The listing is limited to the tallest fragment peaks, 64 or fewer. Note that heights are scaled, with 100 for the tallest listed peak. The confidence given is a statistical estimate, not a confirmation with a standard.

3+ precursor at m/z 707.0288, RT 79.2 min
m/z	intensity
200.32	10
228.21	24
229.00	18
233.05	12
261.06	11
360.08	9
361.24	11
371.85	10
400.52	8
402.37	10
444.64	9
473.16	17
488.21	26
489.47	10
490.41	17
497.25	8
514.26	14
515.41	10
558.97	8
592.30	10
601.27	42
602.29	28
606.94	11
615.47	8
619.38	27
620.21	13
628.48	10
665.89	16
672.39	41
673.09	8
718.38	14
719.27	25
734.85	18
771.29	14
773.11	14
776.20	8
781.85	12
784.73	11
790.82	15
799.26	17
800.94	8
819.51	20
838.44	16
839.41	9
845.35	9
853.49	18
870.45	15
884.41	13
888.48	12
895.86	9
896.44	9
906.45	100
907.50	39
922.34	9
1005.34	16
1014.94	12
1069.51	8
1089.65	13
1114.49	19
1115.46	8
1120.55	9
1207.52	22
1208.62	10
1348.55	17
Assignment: NILM[Oxidation]IPTISDVSTVEEWR
Estimated probability: 0.99
Calculated mass: 2118.0667 Da; Bonds covered: 12 of 17; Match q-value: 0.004; Neutral mass: 2118.065 Da; Order not fixed by the main ion series: N1-I2, L3-M4, P6-T7, W17-R18
Peaks accounted for: 906.45 y7; 601.27 b5; 907.50 y7 iso1; 619.38 y4; 488.21 b4; 228.21 b2; 1207.52 y10; 819.51 y6; 1114.49 b10; 799.26 b7; 473.16 y3-NH3; 1005.34 y8; 718.38 y5; 620.21 y4 iso1; 888.48 y7-H2O; 361.24 y2; 1208.62 y10 iso1; 1120.55 y9; 1115.46 b10 iso1

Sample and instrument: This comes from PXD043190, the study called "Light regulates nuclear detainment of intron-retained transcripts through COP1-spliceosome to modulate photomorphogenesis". The sample under study is from Arabidopsis thaliana. Conditions of this sample: genotype: DCS6 overexpression (YFP tag); treatment: immunoprecipitation bait DCS6 (YFP tag). Cleavage enzyme: trypsin. Spectra were recorded on Orbitrap Fusion using HCD fragmentation. Fragment tolerance: 0.5 m/z.